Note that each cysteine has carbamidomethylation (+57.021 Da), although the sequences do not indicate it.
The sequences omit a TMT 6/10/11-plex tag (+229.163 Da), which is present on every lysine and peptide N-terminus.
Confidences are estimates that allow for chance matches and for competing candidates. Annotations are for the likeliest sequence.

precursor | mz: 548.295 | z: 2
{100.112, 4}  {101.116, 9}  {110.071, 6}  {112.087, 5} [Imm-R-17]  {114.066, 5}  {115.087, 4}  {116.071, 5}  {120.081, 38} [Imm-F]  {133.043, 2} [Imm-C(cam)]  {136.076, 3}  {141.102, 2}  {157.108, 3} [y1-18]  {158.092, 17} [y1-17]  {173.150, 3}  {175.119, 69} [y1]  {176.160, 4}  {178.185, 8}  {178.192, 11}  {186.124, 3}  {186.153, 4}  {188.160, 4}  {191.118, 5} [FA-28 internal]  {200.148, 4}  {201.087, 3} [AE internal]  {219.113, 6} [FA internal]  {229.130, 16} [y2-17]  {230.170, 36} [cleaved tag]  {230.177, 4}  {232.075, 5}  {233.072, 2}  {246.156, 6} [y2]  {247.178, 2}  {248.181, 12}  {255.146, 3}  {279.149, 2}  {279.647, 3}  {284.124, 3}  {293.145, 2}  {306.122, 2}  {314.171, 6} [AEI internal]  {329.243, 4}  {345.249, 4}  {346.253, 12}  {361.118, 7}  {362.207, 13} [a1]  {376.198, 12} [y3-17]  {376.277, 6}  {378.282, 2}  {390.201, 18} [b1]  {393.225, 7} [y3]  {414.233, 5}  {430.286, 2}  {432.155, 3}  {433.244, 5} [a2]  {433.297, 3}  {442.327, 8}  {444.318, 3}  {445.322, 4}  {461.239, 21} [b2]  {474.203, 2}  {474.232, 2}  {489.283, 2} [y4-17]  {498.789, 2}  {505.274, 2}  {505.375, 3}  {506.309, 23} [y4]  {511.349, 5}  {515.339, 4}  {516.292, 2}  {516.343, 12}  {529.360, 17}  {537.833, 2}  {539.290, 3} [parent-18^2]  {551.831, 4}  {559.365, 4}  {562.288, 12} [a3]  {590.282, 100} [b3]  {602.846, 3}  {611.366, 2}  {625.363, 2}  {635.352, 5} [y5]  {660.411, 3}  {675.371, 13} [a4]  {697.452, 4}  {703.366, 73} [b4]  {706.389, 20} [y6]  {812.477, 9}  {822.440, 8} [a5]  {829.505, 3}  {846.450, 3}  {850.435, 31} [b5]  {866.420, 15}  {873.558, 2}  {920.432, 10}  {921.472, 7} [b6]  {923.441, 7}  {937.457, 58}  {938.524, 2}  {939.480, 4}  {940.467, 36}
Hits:
1. CAEIFAR - almost certain, 99%
PTMs: only the fixed ones | Molecular formula: C45[13C]4H79N12[15N]O13S | Calculated mass: 1094.5746 Da | Measured neutral mass: 1094.575 Da

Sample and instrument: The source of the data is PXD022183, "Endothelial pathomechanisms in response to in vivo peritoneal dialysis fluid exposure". The material is from Homo sapiens. Proteolysis was carried out with trypsin. Acquisition details: instrument Q Exactive, fragmentation HCD.